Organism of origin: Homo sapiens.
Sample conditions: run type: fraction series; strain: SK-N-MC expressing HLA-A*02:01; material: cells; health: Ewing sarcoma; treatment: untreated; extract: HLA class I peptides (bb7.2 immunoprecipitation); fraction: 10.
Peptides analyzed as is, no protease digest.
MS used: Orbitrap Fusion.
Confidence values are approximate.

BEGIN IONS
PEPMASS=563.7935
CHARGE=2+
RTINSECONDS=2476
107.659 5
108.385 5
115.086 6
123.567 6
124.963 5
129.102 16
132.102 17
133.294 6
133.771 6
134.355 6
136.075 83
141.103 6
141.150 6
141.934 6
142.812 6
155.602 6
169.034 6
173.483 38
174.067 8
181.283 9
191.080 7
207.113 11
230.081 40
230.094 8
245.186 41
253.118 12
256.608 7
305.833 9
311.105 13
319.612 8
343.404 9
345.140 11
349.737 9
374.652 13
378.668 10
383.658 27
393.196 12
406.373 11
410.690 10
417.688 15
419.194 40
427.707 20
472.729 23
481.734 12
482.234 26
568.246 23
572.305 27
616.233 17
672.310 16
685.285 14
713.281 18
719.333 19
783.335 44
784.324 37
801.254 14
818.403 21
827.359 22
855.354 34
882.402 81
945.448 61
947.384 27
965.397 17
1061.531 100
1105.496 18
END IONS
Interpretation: YM(+15.99)KESQVLL, 98%
Chemical formula: C50H83N11O16S | Mass error: -1.4 ppm | Share of listed intensity explained: 30% | Backbone bonds with an ion: 5 of 8 | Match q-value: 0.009 | Stretches of unproven order: Y1-M2, K3-E4, S5-Q6
Peak annotations: y1 (132.102), y2 (245.186), b2 (311.105), b4 (568.246), b6 (783.335), b7 (882.402), b6-64 (719.333), b6-17^2 (383.658), b7-64 (818.403), ESQ internal (345.140), Imm-Y (136.075)